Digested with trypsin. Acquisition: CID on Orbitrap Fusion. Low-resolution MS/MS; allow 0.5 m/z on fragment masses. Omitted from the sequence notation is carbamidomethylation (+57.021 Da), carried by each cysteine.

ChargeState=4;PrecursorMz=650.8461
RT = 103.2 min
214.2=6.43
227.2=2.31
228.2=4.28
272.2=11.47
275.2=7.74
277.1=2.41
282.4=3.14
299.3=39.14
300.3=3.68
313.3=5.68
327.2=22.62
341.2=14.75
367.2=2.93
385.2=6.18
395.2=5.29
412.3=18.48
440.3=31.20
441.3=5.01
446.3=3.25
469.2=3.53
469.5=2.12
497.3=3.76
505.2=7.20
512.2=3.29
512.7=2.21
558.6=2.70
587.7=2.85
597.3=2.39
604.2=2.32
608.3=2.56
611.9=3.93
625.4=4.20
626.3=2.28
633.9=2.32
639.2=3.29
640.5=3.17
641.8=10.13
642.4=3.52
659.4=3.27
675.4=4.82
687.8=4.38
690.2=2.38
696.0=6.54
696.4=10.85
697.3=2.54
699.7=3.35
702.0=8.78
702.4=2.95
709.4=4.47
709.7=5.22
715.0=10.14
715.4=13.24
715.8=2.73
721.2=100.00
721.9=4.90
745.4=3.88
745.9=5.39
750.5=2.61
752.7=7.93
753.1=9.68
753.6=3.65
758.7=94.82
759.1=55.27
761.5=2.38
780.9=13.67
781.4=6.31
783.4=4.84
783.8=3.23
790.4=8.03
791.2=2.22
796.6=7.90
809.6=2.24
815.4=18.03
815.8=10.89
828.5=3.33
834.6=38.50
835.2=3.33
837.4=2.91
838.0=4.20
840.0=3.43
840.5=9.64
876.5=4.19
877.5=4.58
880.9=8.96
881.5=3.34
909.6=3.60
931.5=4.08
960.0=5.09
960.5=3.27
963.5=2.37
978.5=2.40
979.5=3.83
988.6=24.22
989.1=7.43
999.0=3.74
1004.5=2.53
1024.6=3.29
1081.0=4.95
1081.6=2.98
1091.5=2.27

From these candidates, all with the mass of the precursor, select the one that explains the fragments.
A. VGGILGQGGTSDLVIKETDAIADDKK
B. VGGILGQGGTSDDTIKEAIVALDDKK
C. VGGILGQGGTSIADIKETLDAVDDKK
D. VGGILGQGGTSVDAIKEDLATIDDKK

C
Series b and y, matched ions: 25 for A, 26 for B, 34 for C and 26 for D.

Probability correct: 0.99
Identified fragments: 214.2 [b3], 275.2 [y2], 299.3 [a4], 327.2 [b4], 412.3 [a5], 440.3 [b5], 441.3 [b5 M+1], 497.3 [b6], 505.2 [y4], 625.4 [b7], 626.3 [b7 M+1], 675.4 [y6], 702.0 [y20(3+)], 721.2 [y21(3+)], 758.7 [y22(3+)], 780.9 [y14(2+)], 790.4 [y7], 791.2 [y7 M+1], 815.4 [y24(3+)], 834.6 [y25(3+)], 840.5 [b10], 880.9 [y16(2+)], 988.6 [y19(2+)], 1004.5 [y9]